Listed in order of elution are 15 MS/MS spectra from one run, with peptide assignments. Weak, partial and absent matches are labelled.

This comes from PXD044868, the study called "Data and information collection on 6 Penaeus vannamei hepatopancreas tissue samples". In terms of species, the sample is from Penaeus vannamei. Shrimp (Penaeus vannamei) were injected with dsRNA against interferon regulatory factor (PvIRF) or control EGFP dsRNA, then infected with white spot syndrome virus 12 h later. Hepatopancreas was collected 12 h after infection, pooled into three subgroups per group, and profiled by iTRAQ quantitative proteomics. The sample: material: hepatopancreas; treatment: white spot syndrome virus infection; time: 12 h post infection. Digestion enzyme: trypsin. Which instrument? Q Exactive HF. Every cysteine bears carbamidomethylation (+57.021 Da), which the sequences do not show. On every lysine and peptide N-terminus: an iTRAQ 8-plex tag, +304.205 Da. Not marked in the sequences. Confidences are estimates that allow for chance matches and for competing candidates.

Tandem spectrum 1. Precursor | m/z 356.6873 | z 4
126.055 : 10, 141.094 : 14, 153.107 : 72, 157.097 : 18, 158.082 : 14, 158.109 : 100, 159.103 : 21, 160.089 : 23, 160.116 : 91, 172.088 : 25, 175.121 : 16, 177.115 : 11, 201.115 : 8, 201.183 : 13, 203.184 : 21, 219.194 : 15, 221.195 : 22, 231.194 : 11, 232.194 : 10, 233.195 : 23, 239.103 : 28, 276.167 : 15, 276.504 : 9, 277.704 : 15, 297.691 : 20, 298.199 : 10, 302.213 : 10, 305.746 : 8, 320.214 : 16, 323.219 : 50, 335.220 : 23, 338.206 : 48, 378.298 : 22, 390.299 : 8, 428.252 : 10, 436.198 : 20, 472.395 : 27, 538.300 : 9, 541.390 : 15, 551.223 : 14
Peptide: VRDPTDCTR (90%)
Chemical formula: C50[13C]7H98N19[15N]O20S
Calculated monoisotopic mass: 1422.7192 Da
Intensity explained: 13%
Annotated peaks:
175.121,y1+
276.167,y2+
436.198,y3+
551.223,y4+
338.206,b3++
428.252,b5-H2O++

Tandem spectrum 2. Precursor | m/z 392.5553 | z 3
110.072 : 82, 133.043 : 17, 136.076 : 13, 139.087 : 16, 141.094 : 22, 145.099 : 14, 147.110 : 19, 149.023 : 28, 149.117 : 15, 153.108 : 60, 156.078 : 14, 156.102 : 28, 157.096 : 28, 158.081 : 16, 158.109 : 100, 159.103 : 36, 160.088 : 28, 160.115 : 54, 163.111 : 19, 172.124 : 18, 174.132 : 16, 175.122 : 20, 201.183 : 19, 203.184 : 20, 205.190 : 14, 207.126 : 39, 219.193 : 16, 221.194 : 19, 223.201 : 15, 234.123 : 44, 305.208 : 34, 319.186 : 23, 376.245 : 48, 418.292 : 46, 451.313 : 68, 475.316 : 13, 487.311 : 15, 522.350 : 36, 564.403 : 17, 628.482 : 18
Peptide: AVEIM(ox)HR (85%); else another sequence or form (15%)
Chemical formula: C43[13C]7H86N15[15N]O14S
Calculated monoisotopic mass: 1174.6435 Da
Intensity explained: 14%
Source protein: Putative heterogeneous nuclear ribonucleoprotein M-like isoform X1 (C7M84_020317, A0A3R7SHU0)
Position in protein: 124-130
Annotated peaks:
175.122,y1+
376.245,b1+
475.316,b2+
110.072,imm(H)

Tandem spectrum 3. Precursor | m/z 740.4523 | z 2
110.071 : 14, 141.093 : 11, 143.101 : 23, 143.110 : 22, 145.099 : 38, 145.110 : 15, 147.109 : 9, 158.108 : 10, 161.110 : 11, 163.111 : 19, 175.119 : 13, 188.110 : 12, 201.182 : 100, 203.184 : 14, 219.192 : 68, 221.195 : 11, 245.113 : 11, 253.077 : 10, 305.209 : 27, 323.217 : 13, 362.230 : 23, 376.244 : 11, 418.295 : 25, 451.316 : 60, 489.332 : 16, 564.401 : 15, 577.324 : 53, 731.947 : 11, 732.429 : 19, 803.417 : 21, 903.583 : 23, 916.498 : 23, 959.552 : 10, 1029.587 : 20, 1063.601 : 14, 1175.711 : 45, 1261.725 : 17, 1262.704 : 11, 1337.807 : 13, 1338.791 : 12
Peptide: GTNPELIK (98%)
Chemical formula: C52[13C]14H114N16[15N]2O19
Calculated monoisotopic mass: 1478.8918 Da
Intensity explained: 31%
Source protein: Heat shock protein (C7M84_005062, A0A423TIS3)
Position in protein: 146-153
Annotated peaks:
451.316,y1+
564.401,y2+
903.583,y5+
362.230,b1+
577.324,b3+
803.417,b5+
916.498,b6+
1029.587,b7+
731.947,parent-NH3++
305.209,intact tag

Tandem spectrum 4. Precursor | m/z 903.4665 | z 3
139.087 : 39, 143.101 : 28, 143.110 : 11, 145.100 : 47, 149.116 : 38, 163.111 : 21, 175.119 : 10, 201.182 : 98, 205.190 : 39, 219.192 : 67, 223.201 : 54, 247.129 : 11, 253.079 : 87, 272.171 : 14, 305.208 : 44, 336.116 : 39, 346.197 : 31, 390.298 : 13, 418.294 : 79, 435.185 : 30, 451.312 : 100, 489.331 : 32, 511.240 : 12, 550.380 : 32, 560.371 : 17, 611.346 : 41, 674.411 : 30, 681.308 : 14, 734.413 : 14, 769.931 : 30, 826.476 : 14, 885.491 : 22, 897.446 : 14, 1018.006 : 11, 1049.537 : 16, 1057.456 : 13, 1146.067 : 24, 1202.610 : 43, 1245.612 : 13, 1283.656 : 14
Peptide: LAANPERPSQVAICGNDCK (99%)
Chemical formula: C99[13C]14H190N34[15N]2O36S2
Calculated monoisotopic mass: 2707.3995 Da
Intensity explained: 34%
Source protein: Myosin heavy chain type 1 (C7M84_008946, A0A423T857)
Position in protein: 268-286
Annotated peaks:
451.312,y1+
611.346,y2+
897.446,y5+
1057.456,y6+
1018.006,y15++
1146.067,y18++
418.294,b1+
489.331,b2+
560.371,b3+
674.411,b4+
734.413,b11++
769.931,b12++
826.476,b13++
1049.537,b17++
390.298,a1+

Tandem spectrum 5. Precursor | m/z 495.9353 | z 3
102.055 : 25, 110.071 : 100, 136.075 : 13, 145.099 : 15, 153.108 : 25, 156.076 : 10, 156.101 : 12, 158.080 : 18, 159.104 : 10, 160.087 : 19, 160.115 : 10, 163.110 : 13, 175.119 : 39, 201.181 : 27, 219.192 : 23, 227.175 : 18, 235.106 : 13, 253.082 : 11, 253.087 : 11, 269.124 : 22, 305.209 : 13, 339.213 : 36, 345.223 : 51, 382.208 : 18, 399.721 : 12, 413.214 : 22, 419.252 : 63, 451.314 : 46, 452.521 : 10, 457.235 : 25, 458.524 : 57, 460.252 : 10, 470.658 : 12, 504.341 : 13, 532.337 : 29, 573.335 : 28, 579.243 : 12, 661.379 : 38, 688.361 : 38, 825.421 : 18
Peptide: NLEHDLDGLR (50%); else NLEHDIDGLR (50%)
The sequence fits with Ile and with Leu.
Annotated peaks for the leading candidate:
175.119,y1+
345.223,y3+
460.252,y4+
573.335,y5+
688.361,y6+
825.421,y7+
413.214,y7++
419.252,b1+
532.337,b2+
661.379,b3+
399.721,b4++
457.235,b5++
504.341,a2+
102.055,imm(E)
110.071,imm(H)

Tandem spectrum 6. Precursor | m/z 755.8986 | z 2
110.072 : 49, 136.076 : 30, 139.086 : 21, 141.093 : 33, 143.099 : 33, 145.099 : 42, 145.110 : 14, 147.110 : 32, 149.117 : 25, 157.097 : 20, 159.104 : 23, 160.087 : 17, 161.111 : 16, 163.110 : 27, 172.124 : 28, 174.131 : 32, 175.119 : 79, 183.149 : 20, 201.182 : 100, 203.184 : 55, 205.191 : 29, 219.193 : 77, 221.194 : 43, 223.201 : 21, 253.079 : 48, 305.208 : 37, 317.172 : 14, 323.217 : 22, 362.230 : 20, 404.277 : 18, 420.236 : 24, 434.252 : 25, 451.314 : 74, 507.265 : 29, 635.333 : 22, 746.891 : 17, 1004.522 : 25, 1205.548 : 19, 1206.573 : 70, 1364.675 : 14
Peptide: SDEVALSGLCR (60%); else another sequence or form (40%)
Annotated peaks:
175.119,y1+
1004.522,y9+
507.265,b2+
746.891,parent-H2O++

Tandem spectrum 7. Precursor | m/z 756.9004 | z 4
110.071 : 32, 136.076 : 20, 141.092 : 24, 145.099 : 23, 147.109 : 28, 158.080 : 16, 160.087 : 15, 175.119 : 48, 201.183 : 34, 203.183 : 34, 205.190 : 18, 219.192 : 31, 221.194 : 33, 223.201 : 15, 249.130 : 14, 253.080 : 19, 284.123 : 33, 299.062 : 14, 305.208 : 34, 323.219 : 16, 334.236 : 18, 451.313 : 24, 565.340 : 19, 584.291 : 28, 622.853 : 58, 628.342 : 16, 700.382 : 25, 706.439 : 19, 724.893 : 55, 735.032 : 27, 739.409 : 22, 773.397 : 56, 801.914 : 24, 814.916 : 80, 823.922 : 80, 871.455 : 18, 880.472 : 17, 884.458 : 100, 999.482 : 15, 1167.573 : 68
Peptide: KSFSANGEDTIVPADPNAEIGQR (60%); else another sequence or form (40%)
Annotated peaks:
175.119,y1+
884.458,y8+
999.482,y9+
1167.573,y11+
584.291,y11++
565.340,b5++
814.916,b10-NH3++
871.455,b11-NH3++
284.123,int PAD

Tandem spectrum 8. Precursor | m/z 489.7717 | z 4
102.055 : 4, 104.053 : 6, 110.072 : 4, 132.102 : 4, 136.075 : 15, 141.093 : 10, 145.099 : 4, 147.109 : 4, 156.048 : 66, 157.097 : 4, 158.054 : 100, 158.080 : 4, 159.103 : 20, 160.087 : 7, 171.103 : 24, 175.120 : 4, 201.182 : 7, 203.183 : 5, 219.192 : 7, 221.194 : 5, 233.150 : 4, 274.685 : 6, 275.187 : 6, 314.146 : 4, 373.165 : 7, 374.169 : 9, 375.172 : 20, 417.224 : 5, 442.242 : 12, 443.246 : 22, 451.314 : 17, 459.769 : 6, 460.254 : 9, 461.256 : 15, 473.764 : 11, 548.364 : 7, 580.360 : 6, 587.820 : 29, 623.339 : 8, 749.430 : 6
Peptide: REENLIDAMEK (99%)
Chemical formula: C69[13C]14H142N22[15N]2O27S
Calculated monoisotopic mass: 1955.0607 Da
Intensity explained: 17%
Source protein: Dystonin (C7M84_001424, A0A423TTR8)
Position in protein: 2873-2883
Annotated peaks:
451.314,y1+
580.360,y2+
417.224,b4++
473.764,b5++
587.820,b7++
623.339,b8++
102.055,imm(E)
104.053,imm(M)

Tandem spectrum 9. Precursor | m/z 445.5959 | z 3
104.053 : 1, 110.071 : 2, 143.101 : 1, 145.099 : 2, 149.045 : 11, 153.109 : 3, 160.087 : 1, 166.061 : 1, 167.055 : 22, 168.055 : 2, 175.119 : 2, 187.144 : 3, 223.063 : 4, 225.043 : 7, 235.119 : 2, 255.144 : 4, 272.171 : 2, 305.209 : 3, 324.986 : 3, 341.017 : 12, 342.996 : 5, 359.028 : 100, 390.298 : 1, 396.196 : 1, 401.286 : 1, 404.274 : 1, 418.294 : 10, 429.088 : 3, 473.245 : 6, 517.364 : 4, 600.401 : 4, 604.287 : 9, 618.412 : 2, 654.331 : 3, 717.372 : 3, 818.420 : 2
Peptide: IVTIMSNPR (99%)
Chemical formula: C51[13C]7H103N16[15N]O16S
Calculated monoisotopic mass: 1333.7695 Da
Intensity explained: 21%
Source protein: Small ribosomal subunit protein uS13 (C7M84_020559, A0A3R7SHM1)
Position in protein: 67-75
Annotated peaks:
175.119,y1+
272.171,y2+
473.245,y4+
604.287,y5+
717.372,y6+
818.420,y7+
418.294,b1+
517.364,b2+
618.412,b3+
255.144,y2-NH3+
600.401,b3-H2O+
390.298,a1+
104.053,imm(M)

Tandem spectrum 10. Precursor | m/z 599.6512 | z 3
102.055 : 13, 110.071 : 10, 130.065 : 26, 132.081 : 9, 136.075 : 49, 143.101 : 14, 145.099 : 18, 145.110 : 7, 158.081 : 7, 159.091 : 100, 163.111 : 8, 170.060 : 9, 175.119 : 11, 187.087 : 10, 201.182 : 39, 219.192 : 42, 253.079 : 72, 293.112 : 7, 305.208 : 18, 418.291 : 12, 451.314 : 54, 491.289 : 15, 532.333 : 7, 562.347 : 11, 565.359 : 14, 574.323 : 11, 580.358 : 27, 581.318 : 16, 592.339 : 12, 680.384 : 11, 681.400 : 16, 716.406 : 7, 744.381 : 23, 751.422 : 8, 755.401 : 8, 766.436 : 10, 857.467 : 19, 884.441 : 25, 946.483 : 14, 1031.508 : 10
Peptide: WTYEFWEK (99%)
Chemical formula: C74[13C]14H121N17[15N]2O21
Calculated monoisotopic mass: 1795.9395 Da
Intensity explained: 44%
Annotated peaks:
451.314,y1+
580.358,y2+
766.436,y3+
491.289,b1+
592.339,b2+
755.401,b3+
884.441,b4+
1031.508,b5+
562.347,y2-H2O+
574.323,b2-H2O+
293.112,int YE
102.055,imm(E)
136.075,imm(Y)
159.091,imm(W)

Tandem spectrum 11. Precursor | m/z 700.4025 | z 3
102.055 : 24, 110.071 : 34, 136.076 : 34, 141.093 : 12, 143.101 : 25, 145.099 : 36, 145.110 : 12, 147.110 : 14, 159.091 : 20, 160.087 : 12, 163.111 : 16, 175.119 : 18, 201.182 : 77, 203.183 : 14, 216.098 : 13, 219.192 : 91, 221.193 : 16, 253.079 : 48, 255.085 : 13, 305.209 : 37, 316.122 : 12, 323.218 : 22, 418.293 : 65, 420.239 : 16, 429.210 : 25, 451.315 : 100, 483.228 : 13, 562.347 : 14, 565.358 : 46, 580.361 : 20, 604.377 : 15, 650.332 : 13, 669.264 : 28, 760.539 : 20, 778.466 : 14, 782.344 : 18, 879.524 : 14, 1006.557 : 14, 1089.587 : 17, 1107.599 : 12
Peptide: LWSSLDTITNVNK (99%)
Chemical formula: C80[13C]14H155N23[15N]2O28
Calculated monoisotopic mass: 2098.1884 Da
Intensity explained: 32%
Source protein: Uncharacterized protein (C7M84_004475, A0A3R7MHU0)
Position in protein: 421-433
Annotated peaks:
451.315,y1+
565.358,y2+
778.466,y4+
879.524,y5+
418.293,b1+
604.377,b2+
1006.557,b6+
1107.599,b7+
1089.587,b7-H2O+
429.210,int TNVN
159.091,imm(W)

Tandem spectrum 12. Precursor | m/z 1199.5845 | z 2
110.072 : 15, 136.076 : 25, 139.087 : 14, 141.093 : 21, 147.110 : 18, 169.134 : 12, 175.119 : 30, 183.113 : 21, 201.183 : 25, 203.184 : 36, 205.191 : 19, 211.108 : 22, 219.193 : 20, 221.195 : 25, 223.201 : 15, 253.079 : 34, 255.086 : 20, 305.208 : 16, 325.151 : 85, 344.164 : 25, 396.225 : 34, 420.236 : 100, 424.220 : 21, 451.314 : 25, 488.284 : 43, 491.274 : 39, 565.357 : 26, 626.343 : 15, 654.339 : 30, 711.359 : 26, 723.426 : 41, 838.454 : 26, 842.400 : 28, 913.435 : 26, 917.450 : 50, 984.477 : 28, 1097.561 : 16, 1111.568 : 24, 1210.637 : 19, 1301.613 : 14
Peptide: DAYGMAALTPADWQDLAER (99%)
Chemical formula: C98[13C]7H160N27[15N]O34S
Calculated monoisotopic mass: 2397.1578 Da
Intensity explained: 42%
Source protein: Sphingomyelin phosphodiesterase (C7M84_010763, A0A423T323)
Position in protein: 535-553
Annotated peaks:
175.119,y1+
488.284,y4+
917.450,y7+
1301.613,y11+
420.236,b1+
491.274,b2+
654.339,b3+
711.359,b4+
842.400,b5+
913.435,b6+
984.477,b7+
1097.561,b8+
626.343,a3+
136.076,imm(Y)

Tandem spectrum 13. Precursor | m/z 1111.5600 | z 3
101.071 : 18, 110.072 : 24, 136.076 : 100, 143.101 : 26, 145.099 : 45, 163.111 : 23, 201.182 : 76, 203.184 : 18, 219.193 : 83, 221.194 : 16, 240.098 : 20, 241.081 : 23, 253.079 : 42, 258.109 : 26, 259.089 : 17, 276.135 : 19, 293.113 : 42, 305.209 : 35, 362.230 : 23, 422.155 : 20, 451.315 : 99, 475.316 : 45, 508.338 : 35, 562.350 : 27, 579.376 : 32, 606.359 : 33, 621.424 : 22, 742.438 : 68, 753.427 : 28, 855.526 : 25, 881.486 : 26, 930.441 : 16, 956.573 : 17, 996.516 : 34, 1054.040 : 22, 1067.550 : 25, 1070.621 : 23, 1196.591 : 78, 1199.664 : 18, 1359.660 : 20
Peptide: GIMFQDAEYEEQLFQENTLYQK (99%)
Chemical formula: C136[13C]14H226N34[15N]2O47S
Calculated monoisotopic mass: 3331.6532 Da
Intensity explained: 62%
Source protein: SRCR domain-containing protein (C7M84_019444, A0A423SER2)
Position in protein: 105-126
Annotated peaks:
451.315,y1+
579.376,y2+
742.438,y3+
855.526,y4+
956.573,y5+
1070.621,y6+
1199.664,y7+
362.230,b1+
475.316,b2+
606.359,b3+
753.427,b4+
881.486,b5+
996.516,b6+
1067.550,b7+
1196.591,b8+
1359.660,b9+
562.350,y2-NH3+
240.098,int EQ-H2O
258.109,int EQ
276.135,int FQ
293.113,int EY
422.155,int EYE
101.071,imm(Q)
136.076,imm(Y)

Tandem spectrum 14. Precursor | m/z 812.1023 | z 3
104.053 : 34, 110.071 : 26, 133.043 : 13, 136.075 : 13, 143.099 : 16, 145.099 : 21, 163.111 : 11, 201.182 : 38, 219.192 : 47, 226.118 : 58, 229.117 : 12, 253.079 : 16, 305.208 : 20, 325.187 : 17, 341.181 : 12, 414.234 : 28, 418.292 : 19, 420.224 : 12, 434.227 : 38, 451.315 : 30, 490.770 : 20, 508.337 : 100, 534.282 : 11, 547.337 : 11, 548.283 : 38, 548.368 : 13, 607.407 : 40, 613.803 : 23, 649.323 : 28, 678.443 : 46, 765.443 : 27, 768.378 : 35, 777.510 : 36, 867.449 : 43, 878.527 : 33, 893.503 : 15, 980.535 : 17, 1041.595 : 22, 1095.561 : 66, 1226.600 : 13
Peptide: GGDSFVLDMATCVVAVGK (99%)
Chemical formula: C92[13C]14H176N26[15N]2O32S2
Calculated monoisotopic mass: 2433.2857 Da
Intensity explained: 45%
Source protein: Malate dehydrogenase (C7M84_003614, A0A3R7PNK7)
Position in protein: 278-295
Annotated peaks:
451.315,y1+
508.337,y2+
607.407,y3+
678.443,y4+
777.510,y5+
534.282,b3+
768.378,b5+
867.449,b6+
980.535,b7+
1095.561,b8+
1226.600,b9+
229.117,int LD
104.053,imm(M)
133.043,imm(C(cam))

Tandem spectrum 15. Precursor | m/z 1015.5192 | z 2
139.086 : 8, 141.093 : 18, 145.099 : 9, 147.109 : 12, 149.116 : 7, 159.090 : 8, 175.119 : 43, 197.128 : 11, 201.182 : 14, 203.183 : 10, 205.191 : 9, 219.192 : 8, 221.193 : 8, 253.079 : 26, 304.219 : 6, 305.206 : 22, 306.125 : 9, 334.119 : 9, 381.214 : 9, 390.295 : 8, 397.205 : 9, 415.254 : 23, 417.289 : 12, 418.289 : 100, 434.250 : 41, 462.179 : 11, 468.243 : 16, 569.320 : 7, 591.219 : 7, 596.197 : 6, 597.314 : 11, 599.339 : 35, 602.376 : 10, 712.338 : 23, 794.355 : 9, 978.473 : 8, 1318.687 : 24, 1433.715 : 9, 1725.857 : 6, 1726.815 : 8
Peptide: EYDNLLAIGNWFDR (90%)
Chemical formula: C86[13C]7H136N23[15N]O27
Calculated monoisotopic mass: 2029.0212 Da
Intensity explained: 29%
Source protein: Putative neprilysin-11-like (C7M84_011761, A0A3R7SPS7)
Position in protein: 327-340
Annotated peaks:
175.119,y1+
794.355,y6+
978.473,y8+
1318.687,y11+
1433.715,y12+
434.250,b1+
597.314,b2+
712.338,b3+
569.320,a2+
159.090,imm(W)